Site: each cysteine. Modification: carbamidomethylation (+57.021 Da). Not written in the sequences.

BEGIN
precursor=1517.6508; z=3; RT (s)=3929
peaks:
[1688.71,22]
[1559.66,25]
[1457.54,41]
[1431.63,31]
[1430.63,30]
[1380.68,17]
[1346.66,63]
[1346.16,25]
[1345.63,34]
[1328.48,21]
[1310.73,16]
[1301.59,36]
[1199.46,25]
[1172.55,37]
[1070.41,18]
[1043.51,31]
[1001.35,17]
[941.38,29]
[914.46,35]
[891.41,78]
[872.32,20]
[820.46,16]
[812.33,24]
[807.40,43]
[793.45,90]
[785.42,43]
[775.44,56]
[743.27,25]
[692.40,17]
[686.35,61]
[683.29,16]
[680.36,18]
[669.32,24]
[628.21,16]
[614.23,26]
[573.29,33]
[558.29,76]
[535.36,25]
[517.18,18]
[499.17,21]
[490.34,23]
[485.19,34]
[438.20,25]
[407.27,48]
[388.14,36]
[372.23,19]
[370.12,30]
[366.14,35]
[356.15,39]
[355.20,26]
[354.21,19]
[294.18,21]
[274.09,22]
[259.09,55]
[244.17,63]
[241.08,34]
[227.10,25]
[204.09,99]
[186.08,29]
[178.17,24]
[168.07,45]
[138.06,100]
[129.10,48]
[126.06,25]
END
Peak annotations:
y1-H2O+ 129.10
b2-H2O+ 241.08
y2+ 244.17
b2+ 259.09
internal PPV 294.18
y3-H2O+ 354.21
y3-NH3+ 355.20
internal EEP 356.15
internal EEE-H2O 370.12
y3+ 372.23
internal EEE 388.14
internal PPVL 407.27
internal EEEP 485.19
internal EEEE 517.18
y5+ 558.29
internal PEEEE 614.23
y6-NH3+ 669.32
b6+ 680.36
internal PPTEEE 683.29
y6+ 686.35
internal PEEEEE 743.27
b7-H2O+ 775.44
y7+ 785.42
b7+ 793.45
y8+ 914.46
y9+ 1043.51
y10+ 1172.55
y11+ 1301.59
y12+ 1430.63
y12+ isotope 1431.63
y13+ 1559.66
y14+ 1688.71
Best candidate: EEKPPVLPPTEEEEEEEEEPEEEEEEEEEEEVQGEQPK, probability 90%
Modifications: none
Elemental formula: C189H284N42O88
Intensity explained: 53%
Bonds covered: 15 of 37
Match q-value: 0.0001

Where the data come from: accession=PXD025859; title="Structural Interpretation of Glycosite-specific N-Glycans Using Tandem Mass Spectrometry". Experimental condition: organism: Mus musculus; material: brain; treatment: hexosaminidase. Digestion was done with trypsin. The instrument was Orbitrap Fusion Lumos, and the fragmentation method was HCD.